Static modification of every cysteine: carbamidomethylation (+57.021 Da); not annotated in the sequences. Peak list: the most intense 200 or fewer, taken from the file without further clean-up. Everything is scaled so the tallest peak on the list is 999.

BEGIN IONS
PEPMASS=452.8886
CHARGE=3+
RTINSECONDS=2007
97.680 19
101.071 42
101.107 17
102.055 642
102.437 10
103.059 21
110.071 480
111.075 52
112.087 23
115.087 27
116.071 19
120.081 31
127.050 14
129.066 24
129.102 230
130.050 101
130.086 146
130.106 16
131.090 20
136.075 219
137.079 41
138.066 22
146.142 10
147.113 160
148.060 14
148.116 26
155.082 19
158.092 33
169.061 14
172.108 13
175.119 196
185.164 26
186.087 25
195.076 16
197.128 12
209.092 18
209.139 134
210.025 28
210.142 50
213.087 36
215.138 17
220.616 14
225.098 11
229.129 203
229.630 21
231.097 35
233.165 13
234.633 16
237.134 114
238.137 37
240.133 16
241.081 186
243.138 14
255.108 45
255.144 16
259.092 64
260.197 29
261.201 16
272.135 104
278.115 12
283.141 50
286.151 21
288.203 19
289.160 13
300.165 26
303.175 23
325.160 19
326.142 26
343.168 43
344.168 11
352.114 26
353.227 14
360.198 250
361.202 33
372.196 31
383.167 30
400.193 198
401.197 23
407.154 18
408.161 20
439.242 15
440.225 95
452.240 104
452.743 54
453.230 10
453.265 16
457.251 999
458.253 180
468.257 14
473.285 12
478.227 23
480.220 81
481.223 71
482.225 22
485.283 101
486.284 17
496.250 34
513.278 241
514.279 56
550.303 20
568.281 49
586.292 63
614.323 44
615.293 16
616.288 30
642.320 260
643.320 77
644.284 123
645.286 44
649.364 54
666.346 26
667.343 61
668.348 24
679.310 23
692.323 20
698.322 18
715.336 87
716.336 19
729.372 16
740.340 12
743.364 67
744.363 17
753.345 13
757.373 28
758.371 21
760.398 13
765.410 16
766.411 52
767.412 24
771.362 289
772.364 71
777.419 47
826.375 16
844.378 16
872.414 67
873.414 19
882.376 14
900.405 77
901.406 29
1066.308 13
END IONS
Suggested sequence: DRQLEEEPGQR
Estimated probability: 99%
Modifications: none
Calculated monoisotopic mass: 1355.6430 Da
Error: +0.7 ppm
Share of listed intensity explained: 60%
Bonds covered: 9 of 10
Protein match: Trichohyalin (TCHH, Q07283)
Location: 126-136
Fragment matches: Q immonium at 101.071, E immonium at 102.055, E immonium M+1 at 103.059, R-NH3 immonium at 112.087, PG internal at 155.082, y1-NH3 at 158.092, y1 at 175.119, GQ internal at 186.087, y4-NH3 2+ at 220.616, y4 2+ at 229.129, y4 2+ M+1 at 229.630, EE-CO internal at 231.097, EE-H2O internal at 241.081, b2-NH3 at 255.108, EE internal at 259.092, b2 at 272.135, PGQ internal at 283.141, y2-NH3 at 286.151, y2 at 303.175, y3-NH3 at 343.168, y3-NH3 M+1 at 344.168, y3 at 360.198, y3 M+1 at 361.202, a3 at 372.196, b3-NH3 at 383.167, b3 at 400.193, b3 M+1 at 401.197, y4-H2O at 439.242, y4-NH3 at 440.225, y4 at 457.251, y4 M+1 at 458.253, a4 at 485.283, a4 M+1 at 486.284, b4-NH3 at 496.250, b4 at 513.278, b4 M+1 at 514.279, y5-H2O at 568.281, y5 at 586.292, a5 at 614.323, b5 at 642.320, b5 M+1 at 643.320, y6 at 715.336, y6 M+1 at 716.336, a6 at 743.364, a6 M+1 at 744.363, b6-H2O at 753.345, b6 at 771.362, b6 M+1 at 772.364, y7-H2O at 826.375, y7 at 844.378, a7 at 872.414, a7 M+1 at 873.414, b7 at 900.405, b7 M+1 at 901.406

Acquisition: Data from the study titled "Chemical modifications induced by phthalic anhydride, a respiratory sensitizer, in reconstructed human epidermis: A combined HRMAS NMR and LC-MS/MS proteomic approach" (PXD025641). This sample is of Homo sapiens origin. Sample conditions: material: reconstructed human epidermis; treatment: phthalic anhydride (13C). Protein cleavage by trypsin. MS instrument: Q Exactive HF.